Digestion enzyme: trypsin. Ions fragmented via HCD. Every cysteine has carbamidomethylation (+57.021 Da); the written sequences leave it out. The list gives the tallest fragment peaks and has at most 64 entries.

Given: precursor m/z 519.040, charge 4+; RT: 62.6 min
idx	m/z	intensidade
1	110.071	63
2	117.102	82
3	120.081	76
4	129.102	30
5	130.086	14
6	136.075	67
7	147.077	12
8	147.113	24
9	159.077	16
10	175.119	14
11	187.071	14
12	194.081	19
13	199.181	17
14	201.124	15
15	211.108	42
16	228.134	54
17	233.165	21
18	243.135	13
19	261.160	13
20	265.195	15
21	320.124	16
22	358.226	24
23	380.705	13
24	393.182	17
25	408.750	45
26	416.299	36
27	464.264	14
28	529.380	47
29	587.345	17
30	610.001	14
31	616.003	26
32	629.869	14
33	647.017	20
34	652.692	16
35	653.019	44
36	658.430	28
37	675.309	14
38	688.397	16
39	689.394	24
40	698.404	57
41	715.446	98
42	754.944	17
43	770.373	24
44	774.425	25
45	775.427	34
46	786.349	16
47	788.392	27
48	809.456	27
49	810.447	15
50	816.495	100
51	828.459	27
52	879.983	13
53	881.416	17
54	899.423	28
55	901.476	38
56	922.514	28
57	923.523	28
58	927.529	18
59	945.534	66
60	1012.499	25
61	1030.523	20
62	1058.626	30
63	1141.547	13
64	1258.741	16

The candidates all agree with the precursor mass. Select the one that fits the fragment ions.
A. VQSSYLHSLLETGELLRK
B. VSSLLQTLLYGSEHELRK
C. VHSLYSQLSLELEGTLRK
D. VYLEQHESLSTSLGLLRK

VQSSYLHSLLETGELLRK, candidate A. Matched b and y ions: 19 for A, 3 for B, 8 for C and 6 for D.

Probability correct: 0.99
Ions assigned: 110.071 (immonium H), 129.102 (y1-H2O), 130.086 (y1-NH3), 136.075 (immonium Y), 147.113 (y1), 159.077 (internal-TG), 187.071 (internal-GE), 201.124 (internal-SL), 211.108 (b2-NH3), 228.134 (b2), 243.135 (internal-LE), 265.195 (y4^2+), 358.226 (y6^2+), 408.750 (y7^2+), 416.299 (y3), 464.264 (y8-H2O^2+), 529.380 (y4), 616.003 (y16^3+), 629.869 (y11^2+), 658.430 (y5), 689.394 (y12-H2O^2+), 698.404 (y12^2+), 715.446 (y6), 754.944 (y13^2+), 816.495 (y7), 879.983 (y15^2+), 923.523 (y16^2+), 927.529 (y8-H2O), 945.534 (y8), 1058.626 (y9), 1258.741 (y11)